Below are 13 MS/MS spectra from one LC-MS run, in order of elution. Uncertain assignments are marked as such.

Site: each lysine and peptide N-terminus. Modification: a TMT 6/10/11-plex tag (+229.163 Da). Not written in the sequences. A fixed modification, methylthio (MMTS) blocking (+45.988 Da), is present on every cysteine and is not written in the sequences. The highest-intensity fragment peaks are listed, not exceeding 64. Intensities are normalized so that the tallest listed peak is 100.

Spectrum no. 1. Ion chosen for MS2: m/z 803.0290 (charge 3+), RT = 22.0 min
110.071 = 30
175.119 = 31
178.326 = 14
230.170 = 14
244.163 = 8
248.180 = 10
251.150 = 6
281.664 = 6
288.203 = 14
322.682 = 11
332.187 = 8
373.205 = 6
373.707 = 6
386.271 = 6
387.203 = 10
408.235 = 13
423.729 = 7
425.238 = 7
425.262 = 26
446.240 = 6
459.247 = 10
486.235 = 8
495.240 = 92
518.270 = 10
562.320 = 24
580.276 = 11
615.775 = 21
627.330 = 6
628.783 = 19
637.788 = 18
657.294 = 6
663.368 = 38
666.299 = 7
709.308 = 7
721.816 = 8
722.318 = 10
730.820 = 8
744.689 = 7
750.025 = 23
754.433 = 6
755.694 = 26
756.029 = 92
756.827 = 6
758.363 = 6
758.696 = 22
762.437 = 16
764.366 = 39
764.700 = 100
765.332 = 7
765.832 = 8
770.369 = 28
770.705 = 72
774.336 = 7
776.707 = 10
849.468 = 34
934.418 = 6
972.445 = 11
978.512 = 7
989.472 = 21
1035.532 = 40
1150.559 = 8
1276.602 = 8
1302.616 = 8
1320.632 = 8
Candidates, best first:
1. REEQ[Deamidated]T[Phospho]DTSDGESVTHHIR (prob. 90%)
Modifications: deamidation on Q4 and phosphorylation on T5; Monoisotopic mass: 2406.0652 Da; Explained intensity: 46%; Bond coverage: 13 of 17; Source protein: Guanine nucleotide-binding protein-like 1 (Gnl1, P36916); Position in protein: 44-61; Protein's organism: Mus musculus
Ion assignments: 770.705 is precursor-H3PO4³⁺ 13C, 1035.532 is y9, 663.368 is y5, 849.468 is y7, 175.119 is y1, 110.071 is immonium H, 770.369 is precursor-H3PO4³⁺, 425.262 is y3, 562.320 is y4, 637.788 is b9-H3PO4²⁺, 762.437 is y6, 230.170 is tag ion, 288.203 is y2, 408.235 is y3-NH3, 322.682 is b3²⁺, 580.276 is b8-H3PO4²⁺, 387.203 is b4²⁺, 518.270 is y9²⁺, 1150.559 is y10, 332.187 is y5²⁺, 1320.632 is y12-H2O, 486.235 is b6-H3PO4²⁺, 730.820 is b11-H3PO4²⁺, 774.336 is b12-H3PO4²⁺, 425.238 is y7²⁺, 666.299 is b10-H3PO4²⁺, 978.512 is y8, 281.664 is y4²⁺, 627.330 is b3-NH3, 386.271 is b1, 373.205 is y6-NH3²⁺

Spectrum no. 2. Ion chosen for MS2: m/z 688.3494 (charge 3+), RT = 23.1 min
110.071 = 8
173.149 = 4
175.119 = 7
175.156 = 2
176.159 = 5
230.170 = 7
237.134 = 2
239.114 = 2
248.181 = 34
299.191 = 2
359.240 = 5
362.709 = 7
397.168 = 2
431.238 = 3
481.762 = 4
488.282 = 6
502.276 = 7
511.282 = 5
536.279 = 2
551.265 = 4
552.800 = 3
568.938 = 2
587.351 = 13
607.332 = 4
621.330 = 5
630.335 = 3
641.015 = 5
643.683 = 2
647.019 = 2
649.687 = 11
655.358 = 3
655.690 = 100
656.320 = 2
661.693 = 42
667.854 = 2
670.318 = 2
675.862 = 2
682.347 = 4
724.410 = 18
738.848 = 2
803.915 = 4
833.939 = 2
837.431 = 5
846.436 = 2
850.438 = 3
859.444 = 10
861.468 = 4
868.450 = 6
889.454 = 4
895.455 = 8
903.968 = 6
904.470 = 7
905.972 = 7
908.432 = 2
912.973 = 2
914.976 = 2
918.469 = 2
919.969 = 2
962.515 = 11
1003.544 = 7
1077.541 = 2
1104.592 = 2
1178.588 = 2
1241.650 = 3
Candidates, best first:
1. ARS[Phospho]TSATDTHHVELAR isolated at M+2 (prob. 35%)
2. ARSTS[Phospho]ATDTHHVELAR isolated at M+2 (prob. 35%)
3. ARST[Phospho]SATDTHHVELAR isolated at M+2 (prob. 20%)
Source protein: Branched-chain alpha-ketoacid dehydrogenase kinase (Bckdk, O55028); Position in protein: 29-44; Protein's organism: Mus musculus
Ion assignments for the leading candidate: 724.410 is y6, 587.351 is y5, 962.515 is y8, 859.444 is b14-H3PO4²⁺, 110.071 is immonium H, 175.119 is y1, 362.709 is y6²⁺, 230.170 is tag ion, 488.282 is y4, 359.240 is y3, 861.468 is y7, 481.762 is y8²⁺, 431.238 is y7²⁺, 908.432 is b14²⁺, 1178.588 is y10, 1077.541 is y9

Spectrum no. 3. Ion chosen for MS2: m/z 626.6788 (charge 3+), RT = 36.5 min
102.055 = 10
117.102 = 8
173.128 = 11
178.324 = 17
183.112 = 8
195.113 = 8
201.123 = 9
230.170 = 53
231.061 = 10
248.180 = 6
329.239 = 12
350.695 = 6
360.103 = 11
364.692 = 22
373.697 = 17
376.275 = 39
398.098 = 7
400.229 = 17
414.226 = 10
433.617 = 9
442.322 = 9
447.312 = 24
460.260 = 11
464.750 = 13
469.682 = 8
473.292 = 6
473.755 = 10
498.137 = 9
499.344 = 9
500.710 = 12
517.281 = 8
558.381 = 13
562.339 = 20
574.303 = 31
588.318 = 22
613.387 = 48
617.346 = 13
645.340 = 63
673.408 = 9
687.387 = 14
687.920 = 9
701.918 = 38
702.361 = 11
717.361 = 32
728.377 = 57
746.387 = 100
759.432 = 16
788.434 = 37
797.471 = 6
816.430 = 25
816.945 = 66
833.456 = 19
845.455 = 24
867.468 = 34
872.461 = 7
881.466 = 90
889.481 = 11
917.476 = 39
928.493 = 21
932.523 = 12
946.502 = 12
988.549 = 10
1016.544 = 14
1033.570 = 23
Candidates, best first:
1. TEGGATVTVKDDQV (prob. 99%)
Modifications: only the fixed ones; Monoisotopic mass: 1877.0148 Da; Explained intensity: 54%; Bond coverage: 11 of 13; Source protein: Myosin-4 (Myh4, Q5SX39); Position in protein: 64-77; Protein's organism: Mus musculus
Ion assignments: 746.387 is b6, 816.945 is b12²⁺, 645.340 is b5, 728.377 is b6-H2O, 230.170 is tag ion, 701.918 is b10²⁺, 574.303 is b4, 816.430 is y5-NH3, 845.455 is b7, 1033.570 is y7, 588.318 is int(KDD), 928.493 is b8-H2O, 833.456 is y5, 759.432 is b11²⁺, 1016.544 is y7-NH3, 687.387 is int(VKDD), 617.346 is y9²⁺, 558.381 is int(TVK), 932.523 is y6, 946.502 is b8, 460.260 is b2, 173.128 is int(TV-CO), 231.061 is int(DD), 102.055 is immonium E, 673.408 is int(TVKD), 201.123 is int(TV), 517.281 is b3, 183.112 is int(TV-H2O), 872.461 is b13-NH3²⁺, 473.292 is int(KD)

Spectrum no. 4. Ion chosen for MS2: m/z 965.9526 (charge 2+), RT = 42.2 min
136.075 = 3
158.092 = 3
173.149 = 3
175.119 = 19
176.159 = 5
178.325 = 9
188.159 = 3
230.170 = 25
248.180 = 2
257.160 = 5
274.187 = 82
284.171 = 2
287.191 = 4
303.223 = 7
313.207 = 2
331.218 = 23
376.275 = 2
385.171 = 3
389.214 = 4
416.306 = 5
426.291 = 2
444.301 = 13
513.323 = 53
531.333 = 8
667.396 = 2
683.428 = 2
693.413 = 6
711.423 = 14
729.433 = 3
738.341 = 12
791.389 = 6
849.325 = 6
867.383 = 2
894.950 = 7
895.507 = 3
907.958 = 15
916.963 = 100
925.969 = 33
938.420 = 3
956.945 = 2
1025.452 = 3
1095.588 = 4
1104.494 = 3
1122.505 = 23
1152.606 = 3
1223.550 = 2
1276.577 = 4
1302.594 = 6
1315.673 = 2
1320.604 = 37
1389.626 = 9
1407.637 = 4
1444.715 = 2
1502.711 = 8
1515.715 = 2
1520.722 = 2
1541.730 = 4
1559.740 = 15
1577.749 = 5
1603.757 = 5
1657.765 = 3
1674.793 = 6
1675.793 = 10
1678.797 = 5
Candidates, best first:
1. TLSPT[Phospho]PSAEGYQDVR isolated at M+1 (prob. 45%)
2. TLS[Phospho]PTPSAEGYQDVR isolated at M+1 (prob. 30%)
3. TLSPTPS[Phospho]AEGYQDVR isolated at M+1 (prob. 10%)
Source protein: Actin-binding LIM protein 1 (Ablim1, Q8K4G5); Position in protein: 473-487; Protein's organism: Mus musculus
Ion assignments for the leading candidate: 274.187 is y2, 513.323 is b3-H2O, 230.170 is tag ion, 331.218 is b1, 175.119 is y1, 711.423 is b5-H3PO4, 444.301 is b2, 531.333 is b3, 303.223 is a1, 791.389 is b5-H2O, 416.306 is a2, 257.160 is y2-NH3, 389.214 is y3, 1095.588 is b9-H3PO4, 158.092 is y1-NH3, 895.507 is b7-H3PO4, 385.171 is int(PSAE), 1152.606 is b10-H3PO4, 1104.494 is y10-NH3, 136.075 is immonium Y, 426.291 is b2-H2O, 956.945 is precursor-NH3²⁺, 1315.673 is b11-H3PO4

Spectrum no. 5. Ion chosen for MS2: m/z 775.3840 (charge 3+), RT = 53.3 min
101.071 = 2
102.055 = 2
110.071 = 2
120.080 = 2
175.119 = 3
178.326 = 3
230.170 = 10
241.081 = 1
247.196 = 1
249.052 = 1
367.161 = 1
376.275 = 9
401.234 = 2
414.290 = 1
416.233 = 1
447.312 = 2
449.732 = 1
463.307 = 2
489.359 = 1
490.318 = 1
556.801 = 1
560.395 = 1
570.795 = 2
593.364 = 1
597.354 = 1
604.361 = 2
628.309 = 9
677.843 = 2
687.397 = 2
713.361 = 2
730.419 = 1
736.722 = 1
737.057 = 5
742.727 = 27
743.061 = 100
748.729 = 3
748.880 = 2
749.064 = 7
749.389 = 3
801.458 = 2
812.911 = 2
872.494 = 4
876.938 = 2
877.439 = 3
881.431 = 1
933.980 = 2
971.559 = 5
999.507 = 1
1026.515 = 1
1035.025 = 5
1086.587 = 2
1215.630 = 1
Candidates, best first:
1. GQ[Deamidated]QS[Phospho]RELEDVAAQQLVSR (prob. 80%)
Ion assignments: 742.727 is precursor-H3PO4³⁺, 230.170 is tag ion, 628.309 is b9-H3PO4²⁺, 971.559 is y9, 872.494 is y8, 175.119 is y1, 713.361 is b11-H3PO4²⁺, 677.843 is b10-H3PO4²⁺, 1086.587 is y10, 570.795 is b8-H3PO4²⁺, 812.911 is b13-H3PO4²⁺, 102.055 is immonium E, 401.234 is y7²⁺, 801.458 is y7, 748.880 is b12-H3PO4²⁺, 101.071 is immonium Q, 876.938 is b14-H3PO4²⁺, 449.732 is b6-H3PO4²⁺, 730.419 is y6, 1215.630 is y11, 416.233 is b2

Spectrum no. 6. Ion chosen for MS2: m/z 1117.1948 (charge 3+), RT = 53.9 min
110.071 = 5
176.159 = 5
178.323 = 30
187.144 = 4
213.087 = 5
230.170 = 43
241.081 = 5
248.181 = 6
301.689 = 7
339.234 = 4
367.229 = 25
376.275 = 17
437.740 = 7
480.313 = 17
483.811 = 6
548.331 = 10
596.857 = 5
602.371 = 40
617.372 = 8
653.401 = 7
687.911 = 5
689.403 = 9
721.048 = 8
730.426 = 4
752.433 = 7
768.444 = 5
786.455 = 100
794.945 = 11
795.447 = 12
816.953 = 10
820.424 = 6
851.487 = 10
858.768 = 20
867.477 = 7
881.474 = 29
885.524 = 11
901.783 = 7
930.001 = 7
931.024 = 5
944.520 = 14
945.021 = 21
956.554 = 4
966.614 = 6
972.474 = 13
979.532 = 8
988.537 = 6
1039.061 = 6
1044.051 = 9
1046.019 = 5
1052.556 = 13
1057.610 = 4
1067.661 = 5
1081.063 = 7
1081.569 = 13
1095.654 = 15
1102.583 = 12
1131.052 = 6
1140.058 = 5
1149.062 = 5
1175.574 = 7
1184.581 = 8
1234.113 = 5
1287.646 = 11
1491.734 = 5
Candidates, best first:
1. HIHQELDKELGESEGLSDDEETIS[Phospho]T (prob. 35%)
2. HIHQELDKELGESEGLSDDEET[Phospho]IST (prob. 30%)
3. HIHQELDKELGESEGLS[Phospho]DDEETIST (prob. 25%)
Source protein: Isoform Mu7 of Ankyrin-1 (Ank1, Q02357-7); Position in protein: 39-63; Protein's organism: Mus musculus
Ion assignments for the leading candidate: 230.170 is tag ion, 367.229 is b1, 945.021 is b12²⁺ 13C, 480.313 is b2, 944.520 is b12²⁺, 1052.556 is b14²⁺, 1081.569 is b15²⁺ 13C, 1102.583 is b7, 795.447 is b9²⁺ 13C, 1287.646 is b19-NH3²⁺, 794.945 is b9²⁺, 851.487 is b10²⁺, 1044.051 is b14-NH3²⁺, 617.372 is b3, 1081.063 is b15²⁺, 437.740 is b5²⁺, 110.071 is immonium H, 730.426 is b8²⁺, 339.234 is a1

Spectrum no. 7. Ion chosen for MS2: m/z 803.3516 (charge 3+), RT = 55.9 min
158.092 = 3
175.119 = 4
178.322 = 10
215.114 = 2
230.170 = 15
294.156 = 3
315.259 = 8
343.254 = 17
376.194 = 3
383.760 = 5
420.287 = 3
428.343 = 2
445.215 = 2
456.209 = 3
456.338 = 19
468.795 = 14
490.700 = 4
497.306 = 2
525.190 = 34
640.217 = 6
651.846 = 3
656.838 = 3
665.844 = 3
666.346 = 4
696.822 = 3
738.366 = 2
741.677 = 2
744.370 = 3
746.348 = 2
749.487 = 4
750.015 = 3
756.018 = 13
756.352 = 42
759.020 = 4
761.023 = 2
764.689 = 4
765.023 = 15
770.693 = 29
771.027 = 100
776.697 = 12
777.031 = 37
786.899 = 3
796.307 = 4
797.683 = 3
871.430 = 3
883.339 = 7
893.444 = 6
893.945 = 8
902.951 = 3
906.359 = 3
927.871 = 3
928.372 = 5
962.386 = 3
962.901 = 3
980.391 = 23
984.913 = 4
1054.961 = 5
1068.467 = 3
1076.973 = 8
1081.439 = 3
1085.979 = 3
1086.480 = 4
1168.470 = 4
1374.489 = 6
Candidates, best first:
1. IIPGRTS[Phospho]GCSTPSGVDCGSGR (prob. 80%)
2. IIPGRT[Phospho]SGCSTPSGVDCGSGR (prob. 20%)
Source protein: PDZ and LIM domain protein 3 (Pdlim3, A0A1B0GSX6); Position in protein: 127-147; Protein's organism: Mus musculus
Ion assignments for the leading candidate: 525.190 is y5, 770.693 is precursor-H3PO4³⁺, 980.391 is y10, 456.338 is b2, 343.254 is b1, 230.170 is tag ion, 468.795 is b7-H3PO4²⁺, 893.945 is b16-H3PO4²⁺ 13C, 315.259 is a1, 883.339 is y9, 1374.489 is y14, 640.217 is y6, 893.444 is b16-H3PO4²⁺, 383.760 is b5²⁺, 928.372 is y19-H3PO4²⁺ 13C, 175.119 is y1, 796.307 is y8, 1168.470 is y12, 490.700 is y10²⁺, 666.346 is b11-H3PO4²⁺ 13C, 749.487 is b5-NH3, 1081.439 is y11, 158.092 is y1-NH3, 927.871 is y19-H3PO4²⁺, 797.683 is precursor-NH3³⁺, 456.209 is int(PSGVD), 962.386 is y10-H2O, 376.194 is y4, 665.844 is b11-H3PO4²⁺, 215.114 is y2-NH3, 428.343 is a2, 497.306 is b8-H3PO4²⁺

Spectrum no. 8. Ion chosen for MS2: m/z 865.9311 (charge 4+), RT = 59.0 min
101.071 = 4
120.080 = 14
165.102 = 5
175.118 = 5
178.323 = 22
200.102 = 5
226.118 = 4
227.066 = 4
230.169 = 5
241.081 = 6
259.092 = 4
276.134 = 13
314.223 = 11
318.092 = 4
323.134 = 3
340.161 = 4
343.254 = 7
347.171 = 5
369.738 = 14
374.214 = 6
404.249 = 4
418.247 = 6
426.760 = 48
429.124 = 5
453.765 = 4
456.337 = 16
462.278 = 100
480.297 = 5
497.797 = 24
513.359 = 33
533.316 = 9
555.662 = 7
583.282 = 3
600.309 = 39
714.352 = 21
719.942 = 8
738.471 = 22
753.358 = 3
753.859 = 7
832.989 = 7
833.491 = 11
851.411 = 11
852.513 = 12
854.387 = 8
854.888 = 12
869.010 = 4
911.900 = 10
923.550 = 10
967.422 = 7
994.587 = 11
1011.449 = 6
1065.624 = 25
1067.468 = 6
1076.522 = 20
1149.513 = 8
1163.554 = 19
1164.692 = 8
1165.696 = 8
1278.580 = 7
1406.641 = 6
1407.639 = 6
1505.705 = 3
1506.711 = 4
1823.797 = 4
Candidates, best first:
1. LLGPQNAAAVFQAQN[Deamidated]SDVQDSPQHNPEQAR (prob. 90%)
2. LLGPQNAAAVFQAQ[Deamidated]NSDVQDSPQHNPEQAR (prob. 5%)
Modifications: deamidation on N15; Monoisotopic mass: 3459.6970 Da; Explained intensity: 55%; Bond coverage: 22 of 29; Source protein: Myotilin (Myot, Q9JIF9); Position in protein: 188-217; Protein's organism: Mus musculus
Ion assignments for the leading candidate: 600.309 is y5, 513.359 is b3, 1065.624 is b9, 738.471 is b5, 714.352 is y6, 1076.522 is y9, 1163.554 is y10, 456.337 is b2, 120.080 is immonium F, 276.134 is int(FQ), 854.888 is y15²⁺ 13C, 852.513 is b6, 994.587 is b8, 851.411 is y7, 911.900 is y16²⁺, 923.550 is b7, 1165.696 is b10 13C, 1164.692 is b10, 854.387 is y15²⁺, 1278.580 is y11, 967.422 is y17-NH3²⁺, 343.254 is b1, 1407.639 is y12 13C, 1011.449 is y18²⁺, 1406.641 is y12, 374.214 is y3, 200.102 is int(QA), 230.169 is tag ion, 175.118 is y1, 347.171 is int(FQA), 101.071 is immonium Q, 318.092 is int(N[Deamidated]SD), 1506.711 is y13 13C, 340.161 is int(PQN), 226.118 is int(PQ), 583.282 is y5-NH3, 753.358 is y13²⁺, 1505.705 is y13

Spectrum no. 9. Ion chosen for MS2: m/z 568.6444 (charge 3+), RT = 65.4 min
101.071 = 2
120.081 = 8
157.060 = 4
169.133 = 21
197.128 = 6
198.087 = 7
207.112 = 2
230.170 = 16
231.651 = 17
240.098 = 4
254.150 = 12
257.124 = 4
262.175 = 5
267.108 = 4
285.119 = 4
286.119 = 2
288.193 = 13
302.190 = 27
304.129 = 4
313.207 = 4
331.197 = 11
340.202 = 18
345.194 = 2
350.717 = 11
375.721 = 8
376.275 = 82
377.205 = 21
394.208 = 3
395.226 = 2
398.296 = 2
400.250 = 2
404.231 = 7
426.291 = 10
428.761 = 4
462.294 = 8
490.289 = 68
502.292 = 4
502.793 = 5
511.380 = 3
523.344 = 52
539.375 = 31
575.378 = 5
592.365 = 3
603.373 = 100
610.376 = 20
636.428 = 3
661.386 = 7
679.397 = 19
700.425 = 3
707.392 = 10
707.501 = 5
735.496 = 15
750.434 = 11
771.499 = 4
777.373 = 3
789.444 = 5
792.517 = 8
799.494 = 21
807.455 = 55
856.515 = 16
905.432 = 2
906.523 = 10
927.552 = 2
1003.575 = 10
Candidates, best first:
1. M[Oxidation]ILPVGAS[Phospho]SFK (prob. 95%)
Modifications: oxidation on M1 and phosphorylation on S8; Monoisotopic mass: 1702.9135 Da; Explained intensity: 80%; Bond coverage: 10 of 10; Source protein: Beta-enolase (Eno3, P21550); Position in protein: 169-179; Protein's organism: Mus musculus
Ion assignments: 603.373 is b3, 376.275 is y1, 490.289 is b2, 807.455 is y6-H3PO4, 523.344 is y2, 539.375 is b3-CH4SO, 169.133 is int(PV-CO), 377.205 is b1, 799.494 is b5, 610.376 is y3, 679.397 is y4-H3PO4, 340.202 is y4-H3PO4²⁺, 230.170 is tag ion, 856.515 is b6, 735.496 is b5-CH4SO, 254.150 is int(PVG), 750.434 is y5-H3PO4, 1003.575 is y8-H3PO4, 426.291 is b2-CH4SO, 906.523 is y7-H3PO4, 120.081 is immonium F, 462.294 is a2, 375.721 is y5-H3PO4²⁺, 792.517 is b6-CH4SO, 404.231 is y6-H3PO4²⁺, 197.128 is int(PV), 575.378 is a3, 262.175 is y2²⁺, 771.499 is a5, 502.292 is y8-H3PO4²⁺, 636.428 is b4-CH4SO, 700.425 is b4, 592.365 is y3-H2O, 777.373 is y4, 927.552 is b7, 905.432 is y6

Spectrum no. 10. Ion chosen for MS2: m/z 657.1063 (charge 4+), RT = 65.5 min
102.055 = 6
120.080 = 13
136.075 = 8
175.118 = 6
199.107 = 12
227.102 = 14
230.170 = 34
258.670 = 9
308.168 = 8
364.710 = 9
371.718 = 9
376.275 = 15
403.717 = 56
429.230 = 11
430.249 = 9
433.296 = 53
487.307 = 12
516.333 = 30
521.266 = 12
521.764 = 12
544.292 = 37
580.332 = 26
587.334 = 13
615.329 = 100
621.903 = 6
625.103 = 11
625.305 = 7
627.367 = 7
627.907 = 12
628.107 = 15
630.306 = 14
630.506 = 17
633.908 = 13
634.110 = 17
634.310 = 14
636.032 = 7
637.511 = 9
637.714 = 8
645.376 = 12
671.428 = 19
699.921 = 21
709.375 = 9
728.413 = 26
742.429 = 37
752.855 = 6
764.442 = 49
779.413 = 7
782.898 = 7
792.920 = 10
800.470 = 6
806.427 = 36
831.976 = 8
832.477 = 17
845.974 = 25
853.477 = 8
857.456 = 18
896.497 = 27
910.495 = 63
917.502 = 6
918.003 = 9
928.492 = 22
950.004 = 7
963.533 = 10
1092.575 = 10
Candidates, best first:
1. AENAIEALKEYEPEM[Oxidation]GK (prob. 99%)
Modifications: oxidation on M15; Monoisotopic mass: 2624.3976 Da; Explained intensity: 69%; Bond coverage: 15 of 16
Ion assignments: 615.329 is b4, 910.495 is b12²⁺, 403.717 is y5²⁺, 433.296 is y2, 764.442 is b10²⁺, 544.292 is b3, 742.429 is y5-CH4SO, 806.427 is y5, 230.170 is tag ion, 516.333 is y3-CH4SO, 580.332 is y3, 728.413 is b5, 845.974 is b11²⁺, 928.492 is b7, 699.921 is b9²⁺, 671.428 is int(EALK), 857.456 is b6, 376.275 is y1, 227.102 is int(EP), 587.334 is a4, 487.307 is int(KE), 645.376 is y4-CH4SO, 199.107 is int(EP-CO), 792.920 is y9²⁺, 430.249 is b2, 709.375 is y4, 371.718 is y5-CH4SO²⁺, 136.075 is immonium Y, 779.413 is int(KEYE), 102.055 is immonium E

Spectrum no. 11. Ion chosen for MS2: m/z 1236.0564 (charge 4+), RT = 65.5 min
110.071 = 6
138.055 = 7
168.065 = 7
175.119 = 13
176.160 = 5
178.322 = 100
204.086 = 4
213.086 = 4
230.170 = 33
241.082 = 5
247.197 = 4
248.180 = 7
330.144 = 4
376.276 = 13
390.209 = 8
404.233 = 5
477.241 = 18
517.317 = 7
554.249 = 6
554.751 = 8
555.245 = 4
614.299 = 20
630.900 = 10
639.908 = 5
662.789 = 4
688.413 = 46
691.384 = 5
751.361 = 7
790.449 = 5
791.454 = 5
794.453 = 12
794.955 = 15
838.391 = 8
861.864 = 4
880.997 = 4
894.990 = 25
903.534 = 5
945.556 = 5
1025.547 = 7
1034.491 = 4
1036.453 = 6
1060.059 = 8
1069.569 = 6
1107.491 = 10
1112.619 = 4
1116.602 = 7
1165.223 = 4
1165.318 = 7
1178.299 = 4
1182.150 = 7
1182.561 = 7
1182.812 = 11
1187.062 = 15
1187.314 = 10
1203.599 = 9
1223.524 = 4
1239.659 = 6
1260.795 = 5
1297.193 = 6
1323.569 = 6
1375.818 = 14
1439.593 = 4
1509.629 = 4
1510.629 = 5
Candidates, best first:
1. SSISSVLKDPDSNPYS[Phospho]LLDNTESDQTADTDAS[Phospho]ESHHSTNR isolated at M+2 (prob. 25%)
2. SSISSVLKDPDSNPYSLLDNTES[Phospho]DQTADTDAS[Phospho]ESHHSTNR isolated at M+2 (prob. 20%)
3. SSISSVLKDPDSNPYSLLDNTESDQT[Phospho]ADTDAS[Phospho]ESHHSTNR isolated at M+2 (prob. 10%)
4. SSISSVLKDPDSNPY[Phospho]SLLDNTESDQTADTDAS[Phospho]ESHHSTNR isolated at M+2 (prob. 10%)
Ion assignments for the leading candidate: 688.413 is b9²⁺, 230.170 is tag ion, 894.990 is b13²⁺, 614.299 is y5, 477.241 is y4, 794.955 is b11²⁺ 13C, 1375.818 is b9, 175.119 is y1, 794.453 is b11²⁺, 630.900 is b8²⁺, 1107.491 is y10-H3PO4, 554.751 is y10-H3PO4²⁺ 13C, 838.391 is y7, 390.209 is y3, 517.317 is b3, 751.361 is y6, 554.249 is y10-H3PO4²⁺, 110.071 is immonium H, 1323.569 is y12-H3PO4, 1036.453 is y9-H3PO4, 903.534 is b7, 791.454 is b6 13C, 404.233 is b2, 1260.795 is b8, 1510.629 is y14-H3PO4 13C, 790.449 is b6, 691.384 is b5, 1509.629 is y14-H3PO4

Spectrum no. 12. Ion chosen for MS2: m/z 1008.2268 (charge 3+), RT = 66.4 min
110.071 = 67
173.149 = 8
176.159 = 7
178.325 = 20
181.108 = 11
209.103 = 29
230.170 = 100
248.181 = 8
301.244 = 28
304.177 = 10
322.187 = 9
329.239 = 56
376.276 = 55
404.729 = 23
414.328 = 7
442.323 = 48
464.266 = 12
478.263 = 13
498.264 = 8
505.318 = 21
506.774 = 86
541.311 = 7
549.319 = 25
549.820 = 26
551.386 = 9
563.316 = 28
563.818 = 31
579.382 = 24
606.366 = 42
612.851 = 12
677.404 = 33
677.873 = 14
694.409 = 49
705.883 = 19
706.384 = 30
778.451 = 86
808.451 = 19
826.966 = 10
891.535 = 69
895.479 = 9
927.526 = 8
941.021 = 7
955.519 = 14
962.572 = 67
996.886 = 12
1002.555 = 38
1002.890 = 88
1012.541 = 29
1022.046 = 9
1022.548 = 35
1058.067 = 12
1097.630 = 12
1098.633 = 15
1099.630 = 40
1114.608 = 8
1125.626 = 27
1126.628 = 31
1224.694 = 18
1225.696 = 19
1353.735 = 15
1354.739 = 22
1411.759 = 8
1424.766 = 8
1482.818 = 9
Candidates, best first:
1. LVHN[Deamidated]AAGHLNGPART[Phospho]IGAALIGYLGVR isolated at M+1 (prob. 30%)
2. LVHNAAGHLNGPARTIGAALIGY[Phospho]LGVR isolated at M+2 (prob. 20%)
Ion assignments for the leading candidate: 230.170 is tag ion, 506.774 is b8-H2O²⁺, 110.071 is immonium H, 694.409 is b4, 442.323 is b2, 1126.628 is b9-NH3, 563.818 is b9-NH3²⁺, 706.384 is b12²⁺, 563.316 is b9-H2O²⁺, 1125.626 is b9-H2O, 579.382 is b3, 551.386 is a3, 1411.759 is b12, 414.328 is a2

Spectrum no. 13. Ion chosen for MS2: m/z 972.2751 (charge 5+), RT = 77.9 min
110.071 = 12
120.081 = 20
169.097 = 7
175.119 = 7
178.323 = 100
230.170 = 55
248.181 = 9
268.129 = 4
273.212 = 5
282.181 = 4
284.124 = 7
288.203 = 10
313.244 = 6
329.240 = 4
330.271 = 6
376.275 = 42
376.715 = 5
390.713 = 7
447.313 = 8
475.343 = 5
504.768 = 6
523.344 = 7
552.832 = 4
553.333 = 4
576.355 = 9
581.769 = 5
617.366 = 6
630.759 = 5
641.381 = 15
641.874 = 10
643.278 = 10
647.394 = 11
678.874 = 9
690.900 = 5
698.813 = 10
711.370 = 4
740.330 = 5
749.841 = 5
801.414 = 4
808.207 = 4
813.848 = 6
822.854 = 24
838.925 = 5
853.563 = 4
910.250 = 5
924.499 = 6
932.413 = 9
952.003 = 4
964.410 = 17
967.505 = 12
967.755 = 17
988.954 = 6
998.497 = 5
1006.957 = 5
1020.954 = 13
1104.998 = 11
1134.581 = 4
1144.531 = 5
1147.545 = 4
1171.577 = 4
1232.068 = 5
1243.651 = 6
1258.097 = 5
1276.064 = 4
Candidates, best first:
1. AHCLSEVEHDTM[Oxidation]PADLPAIAADFVEDQEVCKNYAEAK isolated at M+2 (prob. 85%)
Modifications: oxidation on M12; Monoisotopic mass: 4854.2928 Da; Explained intensity: 46%; Bond coverage: 12 of 36; Source protein: Albumin (Alb, P07724); Position in protein: 311-347; Protein's organism: Mus musculus
Ion assignments: 230.170 is tag ion, 376.275 is y1, 822.854 is b12²⁺, 120.081 is immonium F, 964.410 is b15²⁺, 641.381 is y7²⁺, 1020.954 is b16²⁺, 110.071 is immonium H, 1104.998 is b18²⁺, 647.394 is y4, 643.278 is b15³⁺, 698.813 is b10²⁺, 576.355 is y3, 447.313 is y2, 284.124 is int(PAD), 813.848 is b12-H2O²⁺, 924.499 is y6, 740.330 is b11-H2O²⁺, 273.212 is a1, 1144.531 is b8, 282.181 is int(LPA)

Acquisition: This one is from Mus musculus. Sample details: strain: C57BL/6J; material: quadriceps muscle; extract: TiO2 phosphopeptide enrichment (acetyl-lysine flow-through); sex: female; mixed groups: young, aged, aged + Corylin, pooled reference. Digested with trypsin. What were the spectra measured on? Orbitrap Fusion Lumos.